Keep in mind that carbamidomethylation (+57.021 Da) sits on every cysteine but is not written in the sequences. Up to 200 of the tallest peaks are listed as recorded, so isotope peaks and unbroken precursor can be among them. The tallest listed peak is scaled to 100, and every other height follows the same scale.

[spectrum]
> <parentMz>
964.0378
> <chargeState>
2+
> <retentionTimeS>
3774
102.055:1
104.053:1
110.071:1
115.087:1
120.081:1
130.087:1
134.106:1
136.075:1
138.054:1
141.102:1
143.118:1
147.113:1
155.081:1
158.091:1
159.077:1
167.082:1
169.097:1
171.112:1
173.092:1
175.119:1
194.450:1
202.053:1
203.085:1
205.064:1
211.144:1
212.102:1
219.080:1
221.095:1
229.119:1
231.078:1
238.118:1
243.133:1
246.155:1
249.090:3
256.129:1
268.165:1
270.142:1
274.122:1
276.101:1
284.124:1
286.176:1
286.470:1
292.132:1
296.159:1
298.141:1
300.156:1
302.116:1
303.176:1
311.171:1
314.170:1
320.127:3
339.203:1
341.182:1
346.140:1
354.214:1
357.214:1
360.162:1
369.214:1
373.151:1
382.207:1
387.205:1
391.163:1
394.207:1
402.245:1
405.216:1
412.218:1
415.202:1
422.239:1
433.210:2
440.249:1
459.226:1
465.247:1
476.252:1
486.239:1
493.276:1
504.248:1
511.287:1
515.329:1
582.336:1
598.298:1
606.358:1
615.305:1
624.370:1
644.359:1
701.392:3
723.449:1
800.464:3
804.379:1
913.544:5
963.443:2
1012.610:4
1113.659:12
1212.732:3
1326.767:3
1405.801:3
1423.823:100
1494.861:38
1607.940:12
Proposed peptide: M[Oxidation]TAIAPNVTVLVGELVGAR
Estimated confidence: 0.99
PTMs: oxidation on M1
Calculated monoisotopic mass: 1926.0608 Da
Error: +0.1 ppm
Share of listed intensity explained: 96%
Source protein: Nop domain-containing protein (PPAR00522_LOCUS10683, A0A7S0YG14)
Protein positions: 276-294
Precursor neutral mass: 1926.061 Da
Residues the ladder does not order: M1-T2, G13-E14
Fragment annotation:
m/z 102.055: E immonium
m/z 104.053: M immonium
m/z 141.102: internal AP-CO
m/z 155.081: internal TA-H2O
m/z 158.091: y1-NH3
m/z 169.097: internal AP
m/z 173.092: internal TA
m/z 175.119: y1
m/z 212.102: internal PN
m/z 221.095: a2
m/z 231.078: b2-H2O
m/z 243.133: internal EL
m/z 246.155: y2
m/z 249.090: b2
m/z 256.129: b3-CH4SO
m/z 268.165: internal TAI-H2O
m/z 286.176: internal TAI
m/z 292.132: a3
m/z 300.156: internal GEL
m/z 302.116: b3-H2O
m/z 303.176: y3
m/z 311.171: internal PNV
m/z 320.127: b3
m/z 357.214: internal TAIA
m/z 369.214: b4-CH4SO
m/z 382.207: internal APNV
m/z 402.245: y4
m/z 405.216: a4
m/z 412.218: internal PNVT
m/z 415.202: b4-H2O
m/z 433.210: b4
m/z 440.249: b5-CH4SO
m/z 476.252: a5
m/z 486.239: b5-H2O
m/z 504.248: b5
m/z 511.287: internal PNVTV
m/z 515.329: y5
m/z 624.370: internal PNVTVL
m/z 701.392: y7
m/z 800.464: y8
m/z 913.544: y9
m/z 1012.610: y10
m/z 1113.659: y11
m/z 1212.732: y12
m/z 1326.767: y13
m/z 1405.801: y14-H2O
m/z 1423.823: y14
m/z 1494.861: y15
m/z 1607.940: y16

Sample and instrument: Species: Polytomella sp. SAG 198.80. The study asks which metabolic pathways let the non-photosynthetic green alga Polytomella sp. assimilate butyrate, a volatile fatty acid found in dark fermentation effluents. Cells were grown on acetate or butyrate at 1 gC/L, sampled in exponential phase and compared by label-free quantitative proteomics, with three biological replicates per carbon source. Recorded for this sample: strain: SAG 198.80; material: cells; medium: HAP medium with acetate (1 gC/L); time: exponential growth phase. Digestion enzyme: trypsin. For these measurements the instrument was Q Exactive HF.